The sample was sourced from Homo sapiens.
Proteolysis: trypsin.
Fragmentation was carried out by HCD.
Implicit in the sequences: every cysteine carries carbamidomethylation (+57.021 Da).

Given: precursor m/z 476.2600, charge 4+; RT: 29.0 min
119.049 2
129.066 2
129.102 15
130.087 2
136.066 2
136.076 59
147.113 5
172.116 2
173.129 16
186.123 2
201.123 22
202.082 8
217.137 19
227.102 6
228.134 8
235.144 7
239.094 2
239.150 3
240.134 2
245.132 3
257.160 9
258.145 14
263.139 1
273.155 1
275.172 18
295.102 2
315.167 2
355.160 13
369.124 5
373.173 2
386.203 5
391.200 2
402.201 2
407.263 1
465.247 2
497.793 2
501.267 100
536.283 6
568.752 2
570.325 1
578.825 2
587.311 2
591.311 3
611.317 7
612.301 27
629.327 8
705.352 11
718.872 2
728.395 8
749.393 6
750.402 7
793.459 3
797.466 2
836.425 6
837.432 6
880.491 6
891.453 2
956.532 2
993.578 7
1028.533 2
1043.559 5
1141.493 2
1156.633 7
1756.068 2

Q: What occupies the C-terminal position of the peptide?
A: Lysine, K.

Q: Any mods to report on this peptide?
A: No, there is none to report.

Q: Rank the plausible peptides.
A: ISNSGKPLTIYVQPEQK
Probability: 90%
Other possibilities: n/a

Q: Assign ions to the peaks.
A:
mz,ion
501.267,y_4
136.076,immonium Y
612.301,y_5-NH3
201.123,b_2
275.172,y_2
173.129,a_2
129.102,y_1-H2O
258.145,y_2-NH3
355.160,internal QPE
257.160,y_2-H2O
728.395,y_6
228.134,internal VQ
629.327,y_5
202.082,internal SN
611.317,y_5-H2O
235.144,internal YV-CO
1156.633,b_11-H2O
993.578,b_10-H2O
227.102,internal PE
880.491,b_9-H2O
147.113,y_1
386.203,y_3-H2O
891.453,y_7
315.167,b_3
130.087,y_1-NH3
186.123,internal GK
578.825,b_11-H2O^2
402.201,b_4
391.200,internal YVQ
587.311,b_6
273.155,internal SGK
263.139,internal YV